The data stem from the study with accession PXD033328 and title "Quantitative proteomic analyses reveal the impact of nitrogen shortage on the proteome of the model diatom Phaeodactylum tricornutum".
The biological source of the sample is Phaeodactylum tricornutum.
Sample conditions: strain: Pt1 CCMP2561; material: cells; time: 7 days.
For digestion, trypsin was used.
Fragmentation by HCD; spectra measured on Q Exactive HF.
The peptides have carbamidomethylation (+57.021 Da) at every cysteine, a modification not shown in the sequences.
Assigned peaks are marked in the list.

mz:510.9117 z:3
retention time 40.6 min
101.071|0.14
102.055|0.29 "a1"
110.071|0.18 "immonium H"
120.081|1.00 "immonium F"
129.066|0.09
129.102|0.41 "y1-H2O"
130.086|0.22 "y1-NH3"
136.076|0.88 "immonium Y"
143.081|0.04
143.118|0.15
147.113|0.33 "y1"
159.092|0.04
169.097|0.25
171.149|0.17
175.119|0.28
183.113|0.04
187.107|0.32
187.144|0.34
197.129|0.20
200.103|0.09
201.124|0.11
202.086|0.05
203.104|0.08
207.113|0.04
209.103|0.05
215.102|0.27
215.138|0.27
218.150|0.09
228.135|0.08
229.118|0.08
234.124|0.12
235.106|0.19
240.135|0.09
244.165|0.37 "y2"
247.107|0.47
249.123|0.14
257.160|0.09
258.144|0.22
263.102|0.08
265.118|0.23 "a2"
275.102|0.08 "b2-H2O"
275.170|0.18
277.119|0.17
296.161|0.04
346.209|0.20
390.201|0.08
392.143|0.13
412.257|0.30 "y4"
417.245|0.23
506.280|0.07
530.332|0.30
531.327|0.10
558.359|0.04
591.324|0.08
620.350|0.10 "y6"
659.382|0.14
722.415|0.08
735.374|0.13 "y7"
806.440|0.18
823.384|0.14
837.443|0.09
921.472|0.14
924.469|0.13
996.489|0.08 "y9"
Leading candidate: EYEINFDAHPAPK
Reliability: high
Monoisotopic mass: 1529.7151 Da | Bond coverage: 6 of 12 | From protein: ATP-dependent zinc metalloprotease FtsH (ftsH, A0A6B9XNC3) | Order taken from the database: E1-I4, N5-F6, A8-H9, P10-A11